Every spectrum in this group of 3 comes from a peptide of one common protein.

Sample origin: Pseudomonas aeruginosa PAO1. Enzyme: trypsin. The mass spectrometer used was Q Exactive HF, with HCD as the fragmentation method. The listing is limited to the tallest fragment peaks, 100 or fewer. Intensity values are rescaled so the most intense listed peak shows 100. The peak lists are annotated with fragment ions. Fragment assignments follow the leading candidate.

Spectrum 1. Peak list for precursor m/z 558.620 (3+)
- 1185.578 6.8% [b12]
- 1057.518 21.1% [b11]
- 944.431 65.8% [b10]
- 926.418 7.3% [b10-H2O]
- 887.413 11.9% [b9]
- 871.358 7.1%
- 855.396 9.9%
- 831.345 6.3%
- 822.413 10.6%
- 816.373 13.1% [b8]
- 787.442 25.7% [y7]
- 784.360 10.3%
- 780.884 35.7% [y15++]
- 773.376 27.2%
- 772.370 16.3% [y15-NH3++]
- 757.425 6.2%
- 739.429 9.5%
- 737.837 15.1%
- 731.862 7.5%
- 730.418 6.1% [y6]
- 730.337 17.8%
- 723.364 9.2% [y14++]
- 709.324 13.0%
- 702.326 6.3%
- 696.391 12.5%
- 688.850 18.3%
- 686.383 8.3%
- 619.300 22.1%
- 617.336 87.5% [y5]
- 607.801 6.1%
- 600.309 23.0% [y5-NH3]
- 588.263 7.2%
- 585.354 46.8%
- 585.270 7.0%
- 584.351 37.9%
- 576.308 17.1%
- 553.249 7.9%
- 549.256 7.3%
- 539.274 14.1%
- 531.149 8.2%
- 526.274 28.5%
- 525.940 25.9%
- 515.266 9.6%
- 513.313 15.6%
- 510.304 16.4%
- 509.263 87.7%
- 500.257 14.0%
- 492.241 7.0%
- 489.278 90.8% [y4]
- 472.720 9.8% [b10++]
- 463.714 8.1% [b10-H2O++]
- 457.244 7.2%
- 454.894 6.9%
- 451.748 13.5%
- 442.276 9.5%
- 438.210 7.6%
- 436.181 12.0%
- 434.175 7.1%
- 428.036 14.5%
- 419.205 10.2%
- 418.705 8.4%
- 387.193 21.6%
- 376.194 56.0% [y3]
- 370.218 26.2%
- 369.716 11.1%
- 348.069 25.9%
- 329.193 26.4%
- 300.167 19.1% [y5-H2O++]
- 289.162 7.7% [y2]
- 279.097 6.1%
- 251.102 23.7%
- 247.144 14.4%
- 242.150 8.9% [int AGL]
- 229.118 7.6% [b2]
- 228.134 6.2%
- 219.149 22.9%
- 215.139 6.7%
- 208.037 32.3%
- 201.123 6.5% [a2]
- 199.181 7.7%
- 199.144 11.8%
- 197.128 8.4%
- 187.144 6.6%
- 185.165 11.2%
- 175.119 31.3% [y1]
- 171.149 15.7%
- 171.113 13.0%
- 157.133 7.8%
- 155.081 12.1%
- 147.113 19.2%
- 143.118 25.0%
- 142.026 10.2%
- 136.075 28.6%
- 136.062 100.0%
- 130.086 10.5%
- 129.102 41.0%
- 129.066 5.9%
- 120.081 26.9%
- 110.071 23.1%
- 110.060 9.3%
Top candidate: IN[Deamidated]SAKDDAAGLQISNR
Confidence in the match: 0.98
Alternative assignments: none

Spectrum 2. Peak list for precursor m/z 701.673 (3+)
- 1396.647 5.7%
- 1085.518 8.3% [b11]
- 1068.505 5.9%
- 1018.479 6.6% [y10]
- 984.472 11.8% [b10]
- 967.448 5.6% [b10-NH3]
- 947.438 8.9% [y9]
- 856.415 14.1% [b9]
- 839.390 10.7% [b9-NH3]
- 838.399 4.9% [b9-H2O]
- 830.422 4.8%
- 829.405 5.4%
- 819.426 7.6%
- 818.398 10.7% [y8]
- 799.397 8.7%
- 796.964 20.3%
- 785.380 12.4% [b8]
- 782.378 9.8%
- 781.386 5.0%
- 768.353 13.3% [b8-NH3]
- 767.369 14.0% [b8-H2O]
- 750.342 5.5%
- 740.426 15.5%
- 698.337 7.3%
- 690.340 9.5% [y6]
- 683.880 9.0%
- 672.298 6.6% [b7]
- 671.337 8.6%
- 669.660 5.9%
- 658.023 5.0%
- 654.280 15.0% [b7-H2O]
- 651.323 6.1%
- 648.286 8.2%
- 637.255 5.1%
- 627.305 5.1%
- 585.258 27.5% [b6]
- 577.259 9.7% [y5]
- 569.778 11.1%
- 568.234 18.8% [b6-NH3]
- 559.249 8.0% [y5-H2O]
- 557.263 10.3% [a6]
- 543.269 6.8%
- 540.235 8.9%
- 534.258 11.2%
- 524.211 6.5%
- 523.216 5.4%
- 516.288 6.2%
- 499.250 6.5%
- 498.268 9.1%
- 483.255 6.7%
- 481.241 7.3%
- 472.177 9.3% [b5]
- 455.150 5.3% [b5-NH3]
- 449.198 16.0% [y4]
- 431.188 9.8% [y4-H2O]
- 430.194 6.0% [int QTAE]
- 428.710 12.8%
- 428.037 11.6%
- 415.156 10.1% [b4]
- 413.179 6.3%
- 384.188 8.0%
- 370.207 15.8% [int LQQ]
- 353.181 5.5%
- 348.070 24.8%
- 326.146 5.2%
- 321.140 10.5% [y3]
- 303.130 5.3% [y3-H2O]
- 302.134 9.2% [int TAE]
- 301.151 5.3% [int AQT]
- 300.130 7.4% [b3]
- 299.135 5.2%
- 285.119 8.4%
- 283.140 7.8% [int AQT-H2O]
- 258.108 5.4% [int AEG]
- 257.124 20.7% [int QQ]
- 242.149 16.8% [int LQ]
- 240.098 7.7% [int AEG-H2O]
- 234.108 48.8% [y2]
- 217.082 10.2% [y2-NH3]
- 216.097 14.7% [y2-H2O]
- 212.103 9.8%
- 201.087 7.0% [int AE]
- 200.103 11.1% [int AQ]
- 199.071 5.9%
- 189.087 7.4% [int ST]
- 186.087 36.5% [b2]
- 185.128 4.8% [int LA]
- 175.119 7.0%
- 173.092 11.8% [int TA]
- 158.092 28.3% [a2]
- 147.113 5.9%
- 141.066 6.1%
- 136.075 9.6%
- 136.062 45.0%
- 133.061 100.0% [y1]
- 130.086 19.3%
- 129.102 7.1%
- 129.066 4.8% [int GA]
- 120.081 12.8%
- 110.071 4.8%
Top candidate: NANDGISLAQTAEGALQQSTN
Confidence in the match: 0.99
Alternative assignments: none

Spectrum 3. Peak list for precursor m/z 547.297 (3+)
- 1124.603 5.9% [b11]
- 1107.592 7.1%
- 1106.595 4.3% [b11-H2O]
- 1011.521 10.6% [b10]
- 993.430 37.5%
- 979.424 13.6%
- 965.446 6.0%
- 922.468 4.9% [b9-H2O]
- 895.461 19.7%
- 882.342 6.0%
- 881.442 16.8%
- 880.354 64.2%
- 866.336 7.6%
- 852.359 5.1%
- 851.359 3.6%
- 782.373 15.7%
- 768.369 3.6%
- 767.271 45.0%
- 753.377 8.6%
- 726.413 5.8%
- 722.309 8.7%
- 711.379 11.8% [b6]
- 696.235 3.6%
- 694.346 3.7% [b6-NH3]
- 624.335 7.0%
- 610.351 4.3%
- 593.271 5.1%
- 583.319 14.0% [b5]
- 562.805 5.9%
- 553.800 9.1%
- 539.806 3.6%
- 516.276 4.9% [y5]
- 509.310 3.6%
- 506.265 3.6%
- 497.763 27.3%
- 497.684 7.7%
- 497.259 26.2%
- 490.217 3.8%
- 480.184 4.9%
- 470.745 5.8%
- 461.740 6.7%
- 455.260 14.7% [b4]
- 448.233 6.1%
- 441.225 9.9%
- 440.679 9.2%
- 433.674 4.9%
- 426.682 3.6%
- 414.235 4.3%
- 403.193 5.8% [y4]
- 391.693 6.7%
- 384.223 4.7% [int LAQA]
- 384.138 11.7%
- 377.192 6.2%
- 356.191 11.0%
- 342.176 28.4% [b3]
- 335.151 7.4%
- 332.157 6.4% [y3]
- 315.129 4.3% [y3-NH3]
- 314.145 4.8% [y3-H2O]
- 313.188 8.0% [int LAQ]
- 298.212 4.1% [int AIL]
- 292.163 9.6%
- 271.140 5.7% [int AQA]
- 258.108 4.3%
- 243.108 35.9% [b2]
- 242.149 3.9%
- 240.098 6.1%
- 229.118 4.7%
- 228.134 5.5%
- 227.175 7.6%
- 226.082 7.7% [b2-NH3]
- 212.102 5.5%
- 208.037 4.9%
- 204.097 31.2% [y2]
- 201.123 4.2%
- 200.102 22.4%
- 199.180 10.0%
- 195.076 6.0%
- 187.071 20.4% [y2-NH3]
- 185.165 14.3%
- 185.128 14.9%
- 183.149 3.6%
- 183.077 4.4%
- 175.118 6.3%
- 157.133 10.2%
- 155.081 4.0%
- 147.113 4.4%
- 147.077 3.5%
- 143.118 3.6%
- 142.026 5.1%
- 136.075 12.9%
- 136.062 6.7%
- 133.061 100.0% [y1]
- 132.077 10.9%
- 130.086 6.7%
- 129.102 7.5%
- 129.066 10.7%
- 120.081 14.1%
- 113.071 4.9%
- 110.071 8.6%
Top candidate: NQVLQQAGTAILAQAN
Confidence in the match: 0.99
Alternative assignments: none

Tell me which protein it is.
B-type flagellin (fliC, P72151).

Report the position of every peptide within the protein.
INSAKDDAAGLQISNR (38-53), NANDGISLAQTAEGALQQSTN (67-87), NQVLQQAGTAILAQAN (462-477).

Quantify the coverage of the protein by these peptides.
Coverage = 53/488 residues = 11%.